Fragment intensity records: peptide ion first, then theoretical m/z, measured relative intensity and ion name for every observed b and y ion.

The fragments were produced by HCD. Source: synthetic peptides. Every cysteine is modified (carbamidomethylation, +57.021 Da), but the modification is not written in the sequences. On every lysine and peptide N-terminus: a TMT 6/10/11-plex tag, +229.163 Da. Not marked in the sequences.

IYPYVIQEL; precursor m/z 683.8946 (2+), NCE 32
132.102|0.09 y1
261.145|0.03 y2
343.254|1.00 b1
389.203|0.05 y3
506.318|0.22 b2
603.370|0.02 b3
766.434|0.42 b4
865.502|0.70 b5
978.586|0.25 b6
1106.645|0.06 b7

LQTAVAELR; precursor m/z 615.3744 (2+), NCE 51
175.119|1.00 y1
288.203|0.63 y2
343.254|0.92 b1
417.246|0.03 y3
444.251|0.01 y8++
471.313|0.51 b2
488.283|0.06 y4
572.361|0.56 b3
587.351|0.03 y5
643.398|0.57 b4
658.388|0.05 y6
742.466|0.16 b5
759.436|0.03 y7
813.503|0.04 b6
887.495|0.02 y8

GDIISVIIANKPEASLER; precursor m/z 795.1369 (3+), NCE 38
175.119|0.78 y1
209.126|0.02 y3++
287.192|0.09 b1
304.162|0.05 y2
401.209|0.06 y7++
402.219|0.93 b2
417.246|0.02 y3
504.278|0.09 y4
515.303|0.53 b3
575.315|0.38 y5
579.838|0.16 y8++
628.387|0.43 b4
636.859|0.20 y9++
672.378|0.38 y10++
715.419|0.53 b5
728.920|0.25 y11++
785.462|0.29 y12++
792.000|0.76 b11++
801.410|1.00 y7
814.487|0.78 b6
834.996|0.06 y13++
878.512|0.22 y14++
905.048|0.18 b13++
927.571|0.51 b7
935.054|0.19 y15++
940.567|0.06 b14++
984.083|0.12 b15++
991.596|0.15 y16++
1040.655|0.24 b8
1105.146|0.27 b17++
1111.692|0.11 b9
1158.668|0.09 y8
1225.735|0.05 b10
1272.711|0.15 y9
1343.748|0.26 y10
1456.832|0.14 y11
1569.916|0.06 y12
1756.017|0.04 y14

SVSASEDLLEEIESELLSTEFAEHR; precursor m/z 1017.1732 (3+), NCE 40
175.119|0.16 y1
312.178|0.21 y2
317.202|0.04 b1
330.167|0.04 y5++
416.271|0.08 b2
503.303|0.09 b3
512.258|0.05 y4
574.340|0.19 b4
659.326|0.11 y5
661.372|0.12 b5
788.369|0.05 y6
790.414|0.10 b6
889.416|0.08 y7
905.441|1.00 b7
976.448|0.25 y8
1018.525|0.53 b8
1089.532|0.17 y9
1131.609|0.17 b9
1202.616|0.11 y10
1260.652|0.10 b10
1331.659|0.05 y11
1389.695|0.11 b11
1418.691|0.11 y12
1547.734|0.09 y13
1660.818|0.03 y14
1789.860|0.01 y15

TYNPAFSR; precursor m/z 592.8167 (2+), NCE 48
175.119|0.43 y1
262.151|0.08 y2
331.218|0.33 b1
409.219|0.05 y3
480.257|0.02 y4
494.281|0.33 b2
577.309|0.17 y5
608.324|1.00 b3
691.352|0.04 y6
705.377|0.07 b4
776.414|0.07 b5
854.416|0.06 y7